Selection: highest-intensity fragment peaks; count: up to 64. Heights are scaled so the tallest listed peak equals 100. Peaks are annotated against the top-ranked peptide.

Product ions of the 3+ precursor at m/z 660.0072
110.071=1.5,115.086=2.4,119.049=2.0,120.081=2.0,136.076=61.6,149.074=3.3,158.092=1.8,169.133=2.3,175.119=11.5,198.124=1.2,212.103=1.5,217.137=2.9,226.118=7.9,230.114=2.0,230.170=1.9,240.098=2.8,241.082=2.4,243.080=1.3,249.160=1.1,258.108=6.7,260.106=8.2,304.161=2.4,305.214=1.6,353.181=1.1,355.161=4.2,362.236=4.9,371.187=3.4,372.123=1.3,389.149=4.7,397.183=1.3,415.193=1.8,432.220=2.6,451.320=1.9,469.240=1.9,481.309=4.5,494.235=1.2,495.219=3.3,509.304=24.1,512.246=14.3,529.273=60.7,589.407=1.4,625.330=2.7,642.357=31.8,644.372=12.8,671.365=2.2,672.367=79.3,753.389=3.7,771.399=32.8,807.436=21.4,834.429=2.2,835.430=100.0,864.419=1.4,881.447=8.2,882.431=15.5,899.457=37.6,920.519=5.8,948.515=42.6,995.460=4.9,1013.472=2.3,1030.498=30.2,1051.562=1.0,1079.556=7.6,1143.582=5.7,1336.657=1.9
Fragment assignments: 175.12 = y1 +R, 304.16 = y2 +E, 432.22 = y3 +Q, 529.27 = y4 +P, 642.36 = y5 +L, 771.40 = y6 +E, 899.46 = y7 +Q, 1030.50 = y8 +M, 1143.58 = y9 +L, 362.24 = b1 +(+304.21)-G, 509.30 = b2 +F, 672.37 = b3 +Y, 835.43 = b4 +Y, 948.52 = b5 +L, 1079.56 = b6 +M, 1336.66 = b8 +QE, 158.09 = y1-NH3, 415.19 = y3-NH3, 512.25 = y4-NH3, 625.33 = y5-NH3, 753.39 = y6-H2O, 881.45 = y7-H2O, 882.43 = y7-NH3, 1013.47 = y8-NH3, 481.31 = a2, 644.37 = a3, 807.44 = a4, 920.52 = a5, 1051.56 = a6, 198.12 = internal PQ-CO, 226.12 = internal PQ, 230.11 = internal QE-CO, 240.10 = internal QE-H2O, 258.11 = internal QE, 260.11 = internal MQ, 355.16 = internal PQE, 389.15 = internal MQE, 120.08 = immonium F, 136.08 = immonium Y, 305.21 = cleaved tag
Ranking: {"(+304.21)-GFYYLMQELPQER": "very high, 99%"}
Modified residues: a TMTpro tag on the N-terminus; Mass error: +0.4 ppm; Intensity explained: 93%; Bond coverage: 12 of 12; Protein: Long-chain specific acyl-CoA dehydrogenase, mitochondrial (Acadl, P15650); Residues: 280-292; Order not shown by the fragments: none

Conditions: Organism of origin: Rattus norvegicus. Recorded for this sample: material: hippocampus; time: young adult (8 weeks old at start); tmt mix: ethanol gavage and water gavage rats; fraction: 9. Digestion protease: trypsin. Measurements were performed with Q Exactive HF as the instrument.